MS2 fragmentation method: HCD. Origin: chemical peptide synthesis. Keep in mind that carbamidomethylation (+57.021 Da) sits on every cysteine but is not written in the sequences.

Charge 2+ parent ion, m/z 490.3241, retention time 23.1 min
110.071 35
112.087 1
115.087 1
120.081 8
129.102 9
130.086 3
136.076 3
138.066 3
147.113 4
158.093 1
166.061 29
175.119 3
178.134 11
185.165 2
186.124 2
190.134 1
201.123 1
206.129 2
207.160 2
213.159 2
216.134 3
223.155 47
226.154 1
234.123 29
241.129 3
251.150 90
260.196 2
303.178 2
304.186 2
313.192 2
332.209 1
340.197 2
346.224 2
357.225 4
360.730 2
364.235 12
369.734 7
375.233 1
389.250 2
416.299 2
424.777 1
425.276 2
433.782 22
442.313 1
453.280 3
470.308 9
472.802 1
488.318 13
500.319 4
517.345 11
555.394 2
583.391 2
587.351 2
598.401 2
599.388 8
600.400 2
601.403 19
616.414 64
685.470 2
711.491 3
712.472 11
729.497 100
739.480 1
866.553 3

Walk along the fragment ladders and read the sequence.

With m/z 490.3241 and charge 2+, the precursor has a neutral mass of 978.634 Da.

y-ion ladder, read starting at the C-terminus, from H2O plus a proton (19.018):
y1 147.113: +128.095 = K
y2 260.196: +113.083 = L/I
y3 416.299: +156.103 = R
y4 517.345: +101.046 = T
y5 616.414: +99.069 = V
y6 729.497: +113.083 = L/I
y7 866.553: +137.056 = H
Taking the last y ion from MH+ leaves 113.09 = L/I

The b series goes from the N-terminus, and its starting value is a proton (1.007):
b2 251.150: +250.143 = tentatively H + L/I, order unknown
b3 364.235: +113.085 = L/I

The match is LHIVTRIK (calculated mass 978.634 Da). The ladders do not distinguish L from I.

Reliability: very strong, 99%
Fragment annotation: 729.497 [y6] | 251.150 [b2] | 616.414 [y5] | 223.155 [a2] | 110.071 [Imm-H] | 433.782 [y7(2+)] | 364.235 [b3] | 712.472 [y6-17] | 517.345 [y4] | 470.308 [IVTR internal] | 129.102 [y1-18] | 599.388 [y5-17] | 500.319 [y4-17] | 147.113 [y1] | 357.225 [VTR internal] | 866.553 [y7] | 711.491 [y6-18] | 130.086 [y1-17] | 598.401 [y5-18] | 360.730 [b6(2+)] | 213.159 [IV internal] | 185.165 [IV-28 internal] | 346.224 [b3-18] | 416.299 [y3] | 260.196 [y2] | 112.087 [Imm-R-17] | 201.123 [VT internal] | 424.777 [y7-18(2+)]